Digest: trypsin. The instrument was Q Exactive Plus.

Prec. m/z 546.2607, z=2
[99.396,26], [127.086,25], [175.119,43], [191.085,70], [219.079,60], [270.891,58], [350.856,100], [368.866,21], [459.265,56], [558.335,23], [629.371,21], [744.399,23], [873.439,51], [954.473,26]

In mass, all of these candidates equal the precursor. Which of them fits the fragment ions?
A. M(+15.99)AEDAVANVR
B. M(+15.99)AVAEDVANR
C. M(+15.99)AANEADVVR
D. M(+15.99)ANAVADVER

(A)

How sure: 0.99
Identified fragments: y1 175.119, a2 191.085, b2 219.079, y4 459.265, y5 558.335, y6 629.371, y7 744.399, y8 873.439